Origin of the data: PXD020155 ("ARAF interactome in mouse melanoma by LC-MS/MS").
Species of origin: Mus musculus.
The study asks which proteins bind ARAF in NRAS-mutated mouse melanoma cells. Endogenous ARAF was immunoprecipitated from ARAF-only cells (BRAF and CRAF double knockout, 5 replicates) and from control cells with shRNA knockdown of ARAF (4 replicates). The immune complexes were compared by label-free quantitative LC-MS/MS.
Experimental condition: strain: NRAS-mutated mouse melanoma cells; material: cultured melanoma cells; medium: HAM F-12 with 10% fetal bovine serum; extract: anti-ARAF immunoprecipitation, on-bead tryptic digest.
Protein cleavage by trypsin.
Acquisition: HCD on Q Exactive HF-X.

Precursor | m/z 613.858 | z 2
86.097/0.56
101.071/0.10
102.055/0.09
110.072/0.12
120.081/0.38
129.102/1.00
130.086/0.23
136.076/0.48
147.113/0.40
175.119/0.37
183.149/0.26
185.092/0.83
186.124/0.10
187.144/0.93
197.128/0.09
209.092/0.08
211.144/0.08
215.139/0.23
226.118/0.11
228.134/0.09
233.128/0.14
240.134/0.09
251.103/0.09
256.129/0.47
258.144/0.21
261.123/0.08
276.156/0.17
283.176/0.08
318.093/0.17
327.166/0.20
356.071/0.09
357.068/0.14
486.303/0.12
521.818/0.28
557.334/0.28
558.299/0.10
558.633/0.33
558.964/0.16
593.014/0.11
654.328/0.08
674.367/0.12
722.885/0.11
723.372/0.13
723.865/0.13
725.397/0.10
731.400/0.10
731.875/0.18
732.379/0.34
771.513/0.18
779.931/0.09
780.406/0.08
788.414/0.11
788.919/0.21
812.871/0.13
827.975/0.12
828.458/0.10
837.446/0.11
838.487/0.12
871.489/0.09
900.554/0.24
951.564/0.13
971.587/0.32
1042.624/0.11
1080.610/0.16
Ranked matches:
1. (+42.01)-AAAAELRLLEK (confidence 99%)
Modified residues: acetylation on the N-terminus | Monoisotopic mass: 1225.7030 Da | Backbone bonds with an ion: 9 of 10 | From protein: Eukaryotic translation elongation factor 1 epsilon-1 (Eef1e1, Q9D1M4) | Protein positions: 2-12 | Taxon: Mus musculus | Residues the ladder does not order: L6-R7
Fragment assignments: 86.097: imm. L/I, 102.055: imm. E, 129.102: y(1)-H2O, 130.086: y(1)-NH3, 147.113: y(1), 185.092: b(2), 228.134: a(3), 256.129: b(3), 258.144: y(2)-H2O, 276.156: y(2), 327.166: b(4), 486.303: y(8)++, 521.818: y(9)++, 557.334: y(10)++, 725.397: b(7), 771.513: y(6), 838.487: b(8), 900.554: y(7), 951.564: b(9), 971.587: y(8), 1042.624: y(9), 1080.610: b(10)